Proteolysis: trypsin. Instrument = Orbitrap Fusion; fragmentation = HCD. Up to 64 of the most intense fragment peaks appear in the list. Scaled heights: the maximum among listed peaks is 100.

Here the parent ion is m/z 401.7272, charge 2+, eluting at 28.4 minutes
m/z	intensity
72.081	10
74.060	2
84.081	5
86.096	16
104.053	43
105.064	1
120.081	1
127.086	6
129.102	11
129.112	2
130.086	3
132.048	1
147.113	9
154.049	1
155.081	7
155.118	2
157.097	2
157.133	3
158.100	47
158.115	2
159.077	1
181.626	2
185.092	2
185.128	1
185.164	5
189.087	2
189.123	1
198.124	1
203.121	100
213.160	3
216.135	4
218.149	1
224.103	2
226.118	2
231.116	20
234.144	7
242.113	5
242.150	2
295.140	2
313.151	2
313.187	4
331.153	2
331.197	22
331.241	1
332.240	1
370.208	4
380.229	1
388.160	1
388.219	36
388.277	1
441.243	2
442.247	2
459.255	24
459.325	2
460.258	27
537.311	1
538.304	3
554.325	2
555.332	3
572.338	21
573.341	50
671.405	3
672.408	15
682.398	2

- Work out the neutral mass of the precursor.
  801.440 Da [(m/z − 1.00728) × 2].

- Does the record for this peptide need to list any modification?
  No, nothing to report.

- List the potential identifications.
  {"MVLAGPSK": 0.99}

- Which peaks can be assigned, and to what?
  72.081 Imm-V, 84.081 Imm-K-17, 86.096 Imm-L/I, 104.053 Imm-M, 127.086 internal GP-28, 129.102 y1-18, 130.086 y1-17, 147.113 y1, 155.081 internal GP, 157.097 internal PS-28, 157.133 internal LA-28, 185.092 internal PS, 185.128 internal LA, 185.164 internal VL-28, 203.121 a2, 213.160 internal VL, 216.135 y2-18, 224.103 internal GPS-18, 226.118 internal AGP, 231.116 b2, 234.144 y2, 242.113 internal GPS, 242.150 internal LAG, 313.151 internal AGPS, 313.187 y3-18, 331.197 y3, 370.208 y4-18, 388.219 y4, 441.243 y5-18, 459.255 y5, 554.325 y6-18, 572.338 y6, 671.405 y7